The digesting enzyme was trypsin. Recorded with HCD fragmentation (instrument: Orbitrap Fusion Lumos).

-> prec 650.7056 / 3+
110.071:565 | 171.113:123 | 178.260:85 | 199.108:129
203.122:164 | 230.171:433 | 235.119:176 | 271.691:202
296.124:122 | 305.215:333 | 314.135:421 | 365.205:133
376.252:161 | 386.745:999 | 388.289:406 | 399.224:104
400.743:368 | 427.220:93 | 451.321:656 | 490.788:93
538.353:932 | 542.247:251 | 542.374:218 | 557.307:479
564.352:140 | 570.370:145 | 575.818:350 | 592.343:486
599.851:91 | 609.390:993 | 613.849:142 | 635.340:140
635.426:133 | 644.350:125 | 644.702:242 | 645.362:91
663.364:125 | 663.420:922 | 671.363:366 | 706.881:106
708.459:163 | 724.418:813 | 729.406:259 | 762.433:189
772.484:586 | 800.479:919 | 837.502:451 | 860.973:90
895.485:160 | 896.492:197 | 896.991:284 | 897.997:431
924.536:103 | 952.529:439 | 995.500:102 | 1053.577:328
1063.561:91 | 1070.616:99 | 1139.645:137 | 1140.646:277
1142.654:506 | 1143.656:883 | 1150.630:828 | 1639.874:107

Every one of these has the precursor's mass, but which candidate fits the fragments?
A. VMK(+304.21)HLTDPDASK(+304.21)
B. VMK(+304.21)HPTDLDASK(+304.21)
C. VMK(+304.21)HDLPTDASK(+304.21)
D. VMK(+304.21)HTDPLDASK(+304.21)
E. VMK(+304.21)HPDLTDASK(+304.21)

Answer: B

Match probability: 99%
Peak annotations: 451.321 y1 | 538.353 y2 | 609.390 y3 | 724.418 y4 | 837.502 y5 | 952.529 y6 | 1053.577 y7 | 1150.630 y8 | 575.818 y8^2+ | 644.350 y9^2+ | 663.420 b3 | 800.479 b4 | 400.743 b4^2+ | 557.307 b7^2+ | 613.849 b8^2+ | 671.363 b9^2+ | 706.881 b10^2+ | 635.340 y9-H2O^2+ | 490.788 b6-H2O^2+ | 203.122 a2 | 635.426 a3 | 772.484 a4 | 644.702 p-H2O^3+ | 171.113 int(PT-CO) | 199.108 int(PT) | 235.119 int(HP) | 296.124 int(PTD-H2O) | 314.135 int(PTD) | 427.220 int(PTDL) | 542.247 int(PTDLD) | 542.374 int(K(+304.21)H-CO) | 564.352 int(MK(+304.21)) | 570.370 int(K(+304.21)H) | 110.071 H immonium | 305.215 whole tag